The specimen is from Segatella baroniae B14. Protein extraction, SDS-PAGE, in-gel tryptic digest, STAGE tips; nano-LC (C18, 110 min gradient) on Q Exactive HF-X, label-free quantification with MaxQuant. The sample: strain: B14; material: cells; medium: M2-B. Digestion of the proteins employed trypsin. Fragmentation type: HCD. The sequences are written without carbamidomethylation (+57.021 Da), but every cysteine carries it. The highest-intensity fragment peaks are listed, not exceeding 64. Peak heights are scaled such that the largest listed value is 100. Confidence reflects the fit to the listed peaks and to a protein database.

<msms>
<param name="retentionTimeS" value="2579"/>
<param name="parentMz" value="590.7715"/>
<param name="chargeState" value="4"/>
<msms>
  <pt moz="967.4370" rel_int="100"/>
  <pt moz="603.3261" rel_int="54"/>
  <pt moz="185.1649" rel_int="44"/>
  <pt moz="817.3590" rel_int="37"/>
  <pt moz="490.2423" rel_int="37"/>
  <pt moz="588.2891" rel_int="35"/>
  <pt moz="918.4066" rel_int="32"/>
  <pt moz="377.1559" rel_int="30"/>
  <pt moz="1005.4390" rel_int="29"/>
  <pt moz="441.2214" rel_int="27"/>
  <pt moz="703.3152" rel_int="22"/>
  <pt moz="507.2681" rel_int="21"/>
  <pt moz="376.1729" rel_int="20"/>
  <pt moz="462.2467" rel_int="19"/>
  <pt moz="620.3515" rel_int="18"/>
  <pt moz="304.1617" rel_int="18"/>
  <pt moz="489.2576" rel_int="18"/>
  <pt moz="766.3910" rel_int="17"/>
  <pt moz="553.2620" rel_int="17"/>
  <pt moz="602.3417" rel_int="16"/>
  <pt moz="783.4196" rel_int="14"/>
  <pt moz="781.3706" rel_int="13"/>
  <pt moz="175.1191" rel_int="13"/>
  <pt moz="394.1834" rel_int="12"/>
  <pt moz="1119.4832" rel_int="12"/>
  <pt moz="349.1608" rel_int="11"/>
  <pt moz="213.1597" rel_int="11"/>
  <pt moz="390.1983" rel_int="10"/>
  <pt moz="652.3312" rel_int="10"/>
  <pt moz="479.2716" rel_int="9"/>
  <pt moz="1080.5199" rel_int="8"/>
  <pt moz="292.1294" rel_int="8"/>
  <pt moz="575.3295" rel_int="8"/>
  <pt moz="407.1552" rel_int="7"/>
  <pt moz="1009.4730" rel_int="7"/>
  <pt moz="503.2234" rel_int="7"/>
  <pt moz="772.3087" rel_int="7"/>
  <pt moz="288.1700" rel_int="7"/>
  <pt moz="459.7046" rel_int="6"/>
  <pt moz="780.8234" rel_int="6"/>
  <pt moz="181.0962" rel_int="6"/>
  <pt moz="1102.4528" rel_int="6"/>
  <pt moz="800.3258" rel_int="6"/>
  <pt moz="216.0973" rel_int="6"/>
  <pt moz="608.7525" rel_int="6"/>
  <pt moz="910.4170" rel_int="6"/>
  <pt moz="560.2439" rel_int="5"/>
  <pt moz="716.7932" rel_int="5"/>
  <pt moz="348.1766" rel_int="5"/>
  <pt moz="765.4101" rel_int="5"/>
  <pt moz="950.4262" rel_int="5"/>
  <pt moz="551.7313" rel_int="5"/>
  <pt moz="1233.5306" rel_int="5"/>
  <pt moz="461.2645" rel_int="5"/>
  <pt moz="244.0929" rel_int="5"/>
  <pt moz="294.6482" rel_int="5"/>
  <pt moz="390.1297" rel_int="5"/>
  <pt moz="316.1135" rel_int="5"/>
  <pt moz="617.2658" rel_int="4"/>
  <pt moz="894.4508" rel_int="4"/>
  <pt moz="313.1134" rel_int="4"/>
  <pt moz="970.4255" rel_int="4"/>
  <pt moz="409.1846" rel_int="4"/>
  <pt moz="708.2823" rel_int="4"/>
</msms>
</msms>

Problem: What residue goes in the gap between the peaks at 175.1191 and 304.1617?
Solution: The gap equals 129.0426 and corresponds to glutamate (E), which has a residue mass of 129.0426.

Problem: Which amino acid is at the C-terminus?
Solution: Arginine, written R.

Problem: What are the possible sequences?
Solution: QGAHIIYQDTNNSTNDFHER, confident

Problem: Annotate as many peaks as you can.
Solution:
175.1191 y1
304.1617 y2
441.2214 y3
588.2891 y4
294.6482 y4++
703.3152 y5
817.3590 y6
409.1846 y6++
918.4066 y7
459.7046 y7++
1005.4390 y8
503.2234 y8++
1119.4832 y9
560.2439 y9++
1233.5306 y10
617.2658 y10++
394.1834 b4
507.2681 b5
620.3515 b6
783.4196 b7
800.3258 y6-NH3
1102.4528 y9-NH3
551.7313 y9-NH3++
608.7525 y10-NH3++
716.7932 y12-NH3++
780.8234 y13-NH3++
376.1729 b4-H2O
377.1559 b4-NH3
489.2576 b5-H2O
490.2423 b5-NH3
602.3417 b6-H2O
603.3261 b6-NH3
765.4101 b7-H2O
766.3910 b7-NH3
894.4508 b8-NH3
1009.4730 b9-NH3
479.2716 a5
216.0973 int. TN
244.0929 int. QD
292.1294 int. YQ
407.1552 int. YQD
Apparently also in the isolation window: VIGEEVYNEK/2 at m/z 590.30, with b2 213.1597, y3 390.1983, y4 553.2620, y5 652.3312, y6 781.3706, y7 910.4170, y8 967.4370, y9 1080.5199